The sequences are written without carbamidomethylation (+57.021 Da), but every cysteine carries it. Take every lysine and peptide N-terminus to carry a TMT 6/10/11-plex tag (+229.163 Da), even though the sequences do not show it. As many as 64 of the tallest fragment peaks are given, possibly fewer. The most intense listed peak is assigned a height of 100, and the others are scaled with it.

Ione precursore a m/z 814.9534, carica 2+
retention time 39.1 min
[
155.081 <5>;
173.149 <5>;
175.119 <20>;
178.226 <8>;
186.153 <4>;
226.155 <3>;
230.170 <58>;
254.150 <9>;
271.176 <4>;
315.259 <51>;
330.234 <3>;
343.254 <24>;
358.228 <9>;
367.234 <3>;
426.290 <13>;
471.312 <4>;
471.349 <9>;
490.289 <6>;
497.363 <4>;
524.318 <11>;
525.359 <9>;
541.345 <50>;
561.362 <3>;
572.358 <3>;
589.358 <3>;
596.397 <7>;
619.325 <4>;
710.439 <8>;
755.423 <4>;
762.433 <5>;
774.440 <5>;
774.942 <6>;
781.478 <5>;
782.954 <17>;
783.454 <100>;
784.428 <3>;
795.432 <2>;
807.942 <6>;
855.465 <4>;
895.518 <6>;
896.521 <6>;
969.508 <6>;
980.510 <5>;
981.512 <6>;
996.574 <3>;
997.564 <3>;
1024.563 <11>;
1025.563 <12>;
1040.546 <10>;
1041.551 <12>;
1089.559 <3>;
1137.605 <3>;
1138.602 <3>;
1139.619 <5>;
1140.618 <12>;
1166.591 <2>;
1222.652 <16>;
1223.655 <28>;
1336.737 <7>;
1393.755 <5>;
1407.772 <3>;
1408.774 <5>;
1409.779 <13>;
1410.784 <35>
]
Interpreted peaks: 175.119 is y1 +R | 541.345 is y5 | 784.428 is y7 +NE | 855.465 is y8 +A | 969.508 is y9 +N | 1040.546 is y10 +A | 1139.619 is y11 +V | 343.254 is b1 +I | 490.289 is b2 +M(+15.99) | 589.358 is b3 +V | 774.440 is b5 +AN | 271.176 is y2-NH3 | 524.318 is y5-NH3 | 1222.652 is y12-CH4SO | 426.290 is b2-CH4SO | 525.359 is b3-CH4SO | 596.397 is b4-CH4SO | 710.439 is b5-CH4SO | 781.478 is b6-CH4SO | 895.518 is b7-CH4SO | 1024.563 is b8-CH4SO | 315.259 is a1 | 561.362 is a3 | 782.954 is parent-CH4SO^2+ | 254.150 is int. PGV | 367.234 is int. PGVL | 230.170 is intact tag | 896.521 is b7-CH4SO M+1 | 1025.563 is b8-CH4SO M+1 | 1041.551 is y10 M+1
Peptide call: IM(+15.99)VANANEPGVLR - high, 99%
Theoretical neutral mass: 1627.8919 Da | Precursor error: +0.2 ppm | Matched intensity: 55% | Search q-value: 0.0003 | Protein: Calmegin (Clgn, D3ZFS2) | Protein positions: 448-460 | Organism: Rattus norvegicus | Neutral mass: 1627.892 Da

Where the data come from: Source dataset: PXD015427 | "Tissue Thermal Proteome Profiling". The sample comes from Rattus norvegicus. Protease: trypsin. MS/MS on Q Exactive, fragmentation by HCD.